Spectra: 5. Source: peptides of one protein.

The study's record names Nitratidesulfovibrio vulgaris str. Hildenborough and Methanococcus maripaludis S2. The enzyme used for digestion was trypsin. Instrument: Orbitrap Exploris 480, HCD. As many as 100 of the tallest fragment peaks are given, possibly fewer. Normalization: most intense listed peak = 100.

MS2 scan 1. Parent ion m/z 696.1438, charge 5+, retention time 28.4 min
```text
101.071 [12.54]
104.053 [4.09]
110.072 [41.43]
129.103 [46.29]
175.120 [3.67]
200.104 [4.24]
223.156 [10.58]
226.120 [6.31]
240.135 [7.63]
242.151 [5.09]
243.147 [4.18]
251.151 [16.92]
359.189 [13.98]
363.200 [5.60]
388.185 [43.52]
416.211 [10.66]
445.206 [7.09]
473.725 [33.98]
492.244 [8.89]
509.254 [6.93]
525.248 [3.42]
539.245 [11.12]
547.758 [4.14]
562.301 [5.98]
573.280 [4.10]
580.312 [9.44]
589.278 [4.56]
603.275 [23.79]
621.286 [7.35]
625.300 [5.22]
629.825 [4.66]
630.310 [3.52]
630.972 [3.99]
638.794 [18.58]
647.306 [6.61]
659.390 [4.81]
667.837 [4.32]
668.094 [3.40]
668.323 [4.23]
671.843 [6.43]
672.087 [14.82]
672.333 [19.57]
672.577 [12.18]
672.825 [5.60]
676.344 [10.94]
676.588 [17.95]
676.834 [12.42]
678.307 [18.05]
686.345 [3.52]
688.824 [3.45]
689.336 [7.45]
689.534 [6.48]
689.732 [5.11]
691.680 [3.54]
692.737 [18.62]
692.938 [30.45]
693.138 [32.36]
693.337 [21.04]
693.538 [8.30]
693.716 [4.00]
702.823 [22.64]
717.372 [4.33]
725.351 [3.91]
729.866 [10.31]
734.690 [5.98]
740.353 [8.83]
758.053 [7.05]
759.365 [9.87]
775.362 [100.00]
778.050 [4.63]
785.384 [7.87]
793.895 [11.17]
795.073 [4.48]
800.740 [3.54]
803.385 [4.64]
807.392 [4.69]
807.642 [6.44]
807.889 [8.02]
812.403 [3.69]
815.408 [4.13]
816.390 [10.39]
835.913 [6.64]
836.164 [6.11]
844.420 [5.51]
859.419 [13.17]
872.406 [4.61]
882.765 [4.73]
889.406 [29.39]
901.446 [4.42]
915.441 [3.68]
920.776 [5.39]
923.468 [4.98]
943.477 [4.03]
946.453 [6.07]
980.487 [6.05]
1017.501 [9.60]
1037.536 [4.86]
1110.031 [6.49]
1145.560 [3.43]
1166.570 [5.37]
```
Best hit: HLESLHNDMQAQLNKMQAELQKNPGEETSR [99%]
Peak assignments:
- 175.120: y1
- 363.200: y3
- 492.244: y4
- 621.286: y5
- 678.307: y6
- 775.362: y7
- 388.185: y7²⁺
- 889.406: y8
- 445.206: y8²⁺
- 1017.501: y9
- 509.254: y9²⁺
- 1145.560: y10
- 573.280: y10²⁺
- 629.825: y11²⁺
- 729.866: y13²⁺
- 793.895: y14²⁺
- 859.419: y15²⁺
- 923.468: y16²⁺
- 980.487: y17²⁺
- 758.053: y20³⁺
- 800.740: y21³⁺
- 844.420: y22³⁺
- 882.765: y23³⁺
- 920.776: y24³⁺
- 251.151: b2
- 580.312: b5
- 717.372: b6
- 359.189: b6²⁺
- 416.211: b7²⁺
- 473.725: b8²⁺
- 539.245: b9²⁺
- 603.275: b10²⁺
- 638.794: b11²⁺
- 702.823: b12²⁺
- 759.365: b13²⁺
- 816.390: b14²⁺
- 630.972: b16³⁺
- 1110.031: b19²⁺
- 740.353: b19³⁺
- 1166.570: b20²⁺
- 778.050: b20³⁺
- 901.446: b23³⁺
- 785.384: y14-NH3²⁺
- 562.301: b5-H2O
- 223.156: a2
- 692.737: p-NH3⁵⁺
- 200.104: int(QA)
- 242.151: int(QL)
- 243.147: int(NK)
- 101.071: imm(Q)
- 104.053: imm(M)
- 110.072: imm(H)
- 692.938: p-NH3⁵⁺ 13C
- 693.138: p-NH3⁵⁺ 13C2
- 693.337: p-NH3⁵⁺ 13C3

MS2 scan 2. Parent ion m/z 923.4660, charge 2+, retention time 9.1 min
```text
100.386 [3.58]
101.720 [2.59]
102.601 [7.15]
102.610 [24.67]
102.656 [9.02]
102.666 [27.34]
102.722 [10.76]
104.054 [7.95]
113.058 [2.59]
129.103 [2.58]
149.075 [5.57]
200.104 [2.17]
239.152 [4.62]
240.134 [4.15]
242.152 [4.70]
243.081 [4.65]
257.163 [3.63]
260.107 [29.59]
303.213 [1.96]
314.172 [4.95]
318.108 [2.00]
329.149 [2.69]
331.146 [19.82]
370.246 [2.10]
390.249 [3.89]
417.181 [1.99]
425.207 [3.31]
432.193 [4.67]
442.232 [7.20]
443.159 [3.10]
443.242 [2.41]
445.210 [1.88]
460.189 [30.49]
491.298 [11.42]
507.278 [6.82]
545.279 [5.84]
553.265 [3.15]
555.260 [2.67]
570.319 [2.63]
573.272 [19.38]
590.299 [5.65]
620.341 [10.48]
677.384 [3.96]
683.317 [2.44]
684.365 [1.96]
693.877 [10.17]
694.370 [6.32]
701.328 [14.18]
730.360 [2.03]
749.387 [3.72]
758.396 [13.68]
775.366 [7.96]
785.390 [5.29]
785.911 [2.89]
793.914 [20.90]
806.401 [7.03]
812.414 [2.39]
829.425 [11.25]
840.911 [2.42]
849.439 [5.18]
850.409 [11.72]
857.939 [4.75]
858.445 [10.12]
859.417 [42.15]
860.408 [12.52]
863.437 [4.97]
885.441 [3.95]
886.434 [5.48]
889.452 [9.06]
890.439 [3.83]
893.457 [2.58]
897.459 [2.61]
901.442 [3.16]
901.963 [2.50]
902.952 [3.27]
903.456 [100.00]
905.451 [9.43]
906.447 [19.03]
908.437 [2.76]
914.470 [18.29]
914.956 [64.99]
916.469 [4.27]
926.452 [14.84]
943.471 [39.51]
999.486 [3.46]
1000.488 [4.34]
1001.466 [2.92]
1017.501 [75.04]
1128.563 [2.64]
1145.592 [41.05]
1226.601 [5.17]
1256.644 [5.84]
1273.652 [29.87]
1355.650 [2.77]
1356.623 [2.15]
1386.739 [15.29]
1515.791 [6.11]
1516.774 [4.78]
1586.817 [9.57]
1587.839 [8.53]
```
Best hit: MQAELQKNPGEETSRK [99%]
Peak assignments:
- 303.213: y2
- 390.249: y3
- 491.298: y4
- 620.341: y5
- 749.387: y6
- 806.401: y7
- 903.456: y8
- 1017.501: y9
- 1145.592: y10
- 1273.652: y11
- 1386.739: y12
- 693.877: y12²⁺
- 1515.791: y13
- 758.396: y13²⁺
- 1586.817: y14
- 793.914: y14²⁺
- 857.939: y15²⁺
- 260.107: b2
- 331.146: b3
- 460.189: b4
- 573.272: b5
- 701.328: b6
- 829.425: b7
- 943.471: b8
- 1226.601: b11
- 1355.650: b12
- 850.409: b15²⁺
- 129.103: y1-H2O
- 885.441: y8-H2O
- 886.434: y8-NH3
- 999.486: y9-H2O
- 1000.488: y9-NH3
- 1128.563: y10-NH3
- 1256.644: y11-NH3
- 785.390: y14-NH3²⁺
- 849.439: y15-NH3²⁺
- 243.081: b2-NH3
- 443.159: b4-NH3
- 555.260: b5-H2O
- 683.317: b6-H2O
- 926.452: b8-NH3
- 432.193: a4
- 545.279: a5
- 914.470: p-H2O²⁺
- 914.956: p-NH3²⁺
- 200.104: int(QA)
- 242.152: int(LQ)
- 257.163: int(QK)
- 314.172: int(AEL)
- 329.149: int(QAE)
- 370.246: int(LQK)
- 442.232: int(QAEL)
- 104.054: imm(M)

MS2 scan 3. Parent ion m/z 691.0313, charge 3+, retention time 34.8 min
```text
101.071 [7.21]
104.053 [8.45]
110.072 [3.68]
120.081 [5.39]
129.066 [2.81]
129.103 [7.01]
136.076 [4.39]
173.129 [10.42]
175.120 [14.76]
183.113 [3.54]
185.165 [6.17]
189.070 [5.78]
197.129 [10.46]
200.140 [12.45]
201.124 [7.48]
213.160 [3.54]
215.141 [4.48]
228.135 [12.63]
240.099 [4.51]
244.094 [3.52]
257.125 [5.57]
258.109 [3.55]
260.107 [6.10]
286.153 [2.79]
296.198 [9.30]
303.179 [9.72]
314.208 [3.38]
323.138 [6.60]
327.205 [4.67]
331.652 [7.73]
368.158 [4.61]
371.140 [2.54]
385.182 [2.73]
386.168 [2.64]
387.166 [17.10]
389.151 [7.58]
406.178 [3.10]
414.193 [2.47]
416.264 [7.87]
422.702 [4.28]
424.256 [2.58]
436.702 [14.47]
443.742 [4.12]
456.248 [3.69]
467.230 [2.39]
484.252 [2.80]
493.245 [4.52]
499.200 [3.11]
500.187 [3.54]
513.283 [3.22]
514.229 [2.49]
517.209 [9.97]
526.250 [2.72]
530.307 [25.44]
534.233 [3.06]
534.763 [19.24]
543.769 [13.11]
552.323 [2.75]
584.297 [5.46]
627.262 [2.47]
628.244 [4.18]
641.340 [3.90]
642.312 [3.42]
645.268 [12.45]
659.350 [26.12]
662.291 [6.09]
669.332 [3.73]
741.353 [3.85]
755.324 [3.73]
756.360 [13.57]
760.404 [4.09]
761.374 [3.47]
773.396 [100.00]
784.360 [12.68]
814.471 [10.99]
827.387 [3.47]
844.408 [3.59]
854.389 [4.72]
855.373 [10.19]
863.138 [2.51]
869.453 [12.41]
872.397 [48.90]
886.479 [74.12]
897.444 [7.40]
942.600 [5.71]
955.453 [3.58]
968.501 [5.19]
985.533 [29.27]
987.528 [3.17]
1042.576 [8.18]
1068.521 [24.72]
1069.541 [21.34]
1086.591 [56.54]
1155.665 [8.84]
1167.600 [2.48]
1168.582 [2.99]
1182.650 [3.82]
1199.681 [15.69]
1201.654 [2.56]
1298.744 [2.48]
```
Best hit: MGAEQQQVITVLNENLQR [99%]
Peak assignments:
- 175.120: y1
- 303.179: y2
- 416.264: y3
- 530.307: y4
- 659.350: y5
- 773.396: y6
- 886.479: y7
- 443.742: y7²⁺
- 1086.591: y9
- 1199.681: y10
- 1298.744: y11
- 189.070: b2
- 260.107: b3
- 389.151: b4
- 517.209: b5
- 645.268: b6
- 872.397: b8
- 286.153: y2-NH3
- 513.283: y4-NH3
- 641.340: y5-H2O
- 756.360: y6-NH3
- 869.453: y7-NH3
- 1182.650: y10-NH3
- 371.140: b4-H2O
- 499.200: b5-H2O
- 500.187: b5-NH3
- 627.262: b6-H2O
- 628.244: b6-NH3
- 755.324: b7-H2O
- 854.389: b8-H2O
- 855.373: b8-NH3
- 1068.521: b10-H2O
- 1168.582: b11-NH3
- 129.066: int(GA)
- 173.129: int(TV-CO)
- 183.113: int(TV-H2O)
- 185.165: int(VI-CO)
- 197.129: int(IT-H2O)
- 200.140: int(QV-CO)
- 201.124: int(TV)
- 213.160: int(VI)
- 215.141: int(IT)
- 228.135: int(QV)
- 240.099: int(EQ-H2O)
- 244.094: int(NE)
- 257.125: int(QQ)
- 258.109: int(EQ)
- 296.198: int(VIT-H2O)
- 314.208: int(VIT)
- 327.205: int(VLN)
- 368.158: int(EQQ-H2O)
- 385.182: int(QQQ)
- 386.168: int(EQQ)
- 456.248: int(VLNE)
- 484.252: int(QQQV)
- 514.229: int(EQQQ)
- 101.071: imm(Q)
- 104.053: imm(M)

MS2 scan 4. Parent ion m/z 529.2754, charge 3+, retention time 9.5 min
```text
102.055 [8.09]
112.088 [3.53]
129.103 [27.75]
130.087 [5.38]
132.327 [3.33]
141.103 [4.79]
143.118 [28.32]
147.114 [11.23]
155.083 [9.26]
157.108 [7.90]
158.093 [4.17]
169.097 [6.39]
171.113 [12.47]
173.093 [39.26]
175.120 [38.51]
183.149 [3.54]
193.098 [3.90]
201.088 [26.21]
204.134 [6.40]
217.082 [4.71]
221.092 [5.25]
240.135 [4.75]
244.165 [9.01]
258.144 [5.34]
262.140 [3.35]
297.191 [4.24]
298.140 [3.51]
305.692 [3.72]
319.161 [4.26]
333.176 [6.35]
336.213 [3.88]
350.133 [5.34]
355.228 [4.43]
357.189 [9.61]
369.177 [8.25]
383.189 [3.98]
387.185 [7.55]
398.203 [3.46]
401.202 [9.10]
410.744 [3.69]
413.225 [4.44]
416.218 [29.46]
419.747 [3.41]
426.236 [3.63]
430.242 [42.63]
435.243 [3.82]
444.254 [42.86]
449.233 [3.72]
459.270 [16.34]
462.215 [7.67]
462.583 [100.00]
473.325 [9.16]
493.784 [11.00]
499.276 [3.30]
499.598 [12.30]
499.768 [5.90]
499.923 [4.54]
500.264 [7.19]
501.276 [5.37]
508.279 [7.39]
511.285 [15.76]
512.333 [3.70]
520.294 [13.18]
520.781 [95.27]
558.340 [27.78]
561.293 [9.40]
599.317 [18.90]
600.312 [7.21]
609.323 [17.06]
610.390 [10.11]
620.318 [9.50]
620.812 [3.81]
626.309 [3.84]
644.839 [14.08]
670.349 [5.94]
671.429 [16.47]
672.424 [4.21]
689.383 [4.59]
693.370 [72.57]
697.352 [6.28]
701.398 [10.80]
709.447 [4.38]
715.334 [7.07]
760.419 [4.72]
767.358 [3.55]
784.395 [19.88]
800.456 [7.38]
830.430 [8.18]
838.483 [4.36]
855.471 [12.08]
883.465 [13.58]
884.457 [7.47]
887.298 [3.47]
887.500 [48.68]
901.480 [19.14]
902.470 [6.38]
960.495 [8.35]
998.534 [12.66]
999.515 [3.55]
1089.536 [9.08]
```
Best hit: AEPAKEEAAKVEADK [99%]
Peak assignments:
- 147.114: y1
- 262.140: y2
- 333.176: y3
- 462.215: y4
- 561.293: y5
- 689.383: y6
- 760.419: y7
- 960.495: y9
- 1089.536: y10
- 609.323: y11²⁺
- 644.839: y12²⁺
- 693.370: y13²⁺
- 462.583: y13³⁺
- 201.088: b2
- 298.140: b3
- 369.177: b4
- 626.309: b6
- 129.103: y1-H2O
- 130.087: y1-NH3
- 600.312: y11-H2O²⁺
- 240.135: b5-H2O²⁺
- 173.093: a2
- 297.191: int(PAK)
- 387.185: int(KEE)
- 426.236: int(EPAK)
- 102.055: imm(E)
Apparently also in the isolation window: RAEIEANVR [z=2] - y1 175.120, b3 357.189, y4 459.270, b5 599.317, b6 670.349, y6 701.398, b7 784.395, y7 830.430, b8 883.465

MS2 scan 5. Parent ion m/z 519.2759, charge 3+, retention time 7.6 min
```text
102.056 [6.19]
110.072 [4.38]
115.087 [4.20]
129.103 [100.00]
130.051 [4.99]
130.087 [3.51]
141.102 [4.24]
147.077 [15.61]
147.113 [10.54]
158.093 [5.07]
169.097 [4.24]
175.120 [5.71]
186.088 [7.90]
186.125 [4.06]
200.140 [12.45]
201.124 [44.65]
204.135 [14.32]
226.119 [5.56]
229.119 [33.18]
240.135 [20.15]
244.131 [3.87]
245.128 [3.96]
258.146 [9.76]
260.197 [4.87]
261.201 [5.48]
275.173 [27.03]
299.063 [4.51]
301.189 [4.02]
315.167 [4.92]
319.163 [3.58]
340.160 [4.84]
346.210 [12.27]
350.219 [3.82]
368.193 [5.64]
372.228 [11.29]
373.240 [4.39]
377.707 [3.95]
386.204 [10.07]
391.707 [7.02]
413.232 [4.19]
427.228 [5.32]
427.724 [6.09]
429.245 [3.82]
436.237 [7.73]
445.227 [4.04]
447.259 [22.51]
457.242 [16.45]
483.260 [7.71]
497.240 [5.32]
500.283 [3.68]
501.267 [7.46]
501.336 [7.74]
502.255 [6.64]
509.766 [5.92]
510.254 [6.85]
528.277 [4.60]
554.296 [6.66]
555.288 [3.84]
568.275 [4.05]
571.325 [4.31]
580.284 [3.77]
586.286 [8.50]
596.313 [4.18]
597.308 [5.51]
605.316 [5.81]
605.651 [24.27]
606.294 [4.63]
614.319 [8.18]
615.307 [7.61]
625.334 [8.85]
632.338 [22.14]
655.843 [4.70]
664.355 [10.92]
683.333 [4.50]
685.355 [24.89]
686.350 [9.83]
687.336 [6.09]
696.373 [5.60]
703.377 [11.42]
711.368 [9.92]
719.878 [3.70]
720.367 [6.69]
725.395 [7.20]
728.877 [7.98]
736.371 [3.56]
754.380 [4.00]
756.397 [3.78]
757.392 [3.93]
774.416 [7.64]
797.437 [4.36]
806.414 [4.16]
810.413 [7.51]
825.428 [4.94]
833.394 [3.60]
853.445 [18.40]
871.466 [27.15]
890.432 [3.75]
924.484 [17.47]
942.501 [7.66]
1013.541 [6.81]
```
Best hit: VEADKAAPAANATAKQ [99%]
Peak assignments:
- 147.077: y1
- 275.173: y2
- 346.210: y3
- 447.259: y4
- 632.338: y6
- 703.377: y7
- 774.416: y8
- 871.466: y9
- 436.237: y9²⁺
- 942.501: y10
- 1013.541: y11
- 571.325: y12²⁺
- 664.355: y14²⁺
- 728.877: y15²⁺
- 229.119: b2
- 614.319: b6
- 685.355: b7
- 391.707: b8²⁺
- 853.445: b9
- 427.228: b9²⁺
- 924.484: b10
- 555.288: b12²⁺
- 130.051: y1-NH3
- 258.146: y2-NH3
- 429.245: y4-H2O
- 500.283: y5-H2O
- 501.267: y5-NH3
- 615.307: y6-NH3
- 686.350: y7-NH3
- 756.397: y8-H2O
- 757.392: y8-NH3
- 427.724: y9-NH3²⁺
- 655.843: y14-NH3²⁺
- 719.878: y15-H2O²⁺
- 720.367: y15-NH3²⁺
- 596.313: b6-H2O
- 696.373: b15-H2O²⁺
- 201.124: a2
- 141.102: int(AP-CO)
- 158.093: int(AN-CO)
- 169.097: int(AP)
- 186.088: int(AN)
- 200.140: int(KA)
- 240.135: int(AAP)
- 244.131: int(DK)
- 301.189: int(TAK)
- 315.167: int(ADK)
- 372.228: int(ATAK)
- 386.204: int(ADKA)
- 102.056: imm(E)

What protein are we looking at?
Lipoprotein, putative (DVU_1537, Q72BU7, Nitratidesulfovibrio vulgaris).

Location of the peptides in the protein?
HLESLHNDMQAQLNKMQAELQKNPGEETSR (50-79), MQAELQKNPGEETSRK (65-80), MGAEQQQVITVLNENLQR (92-109), AEPAKEEAAKVEADK (163-177), VEADKAAPAANATAKQ (173-188).

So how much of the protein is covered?
Covered residues: 75/188 (40%).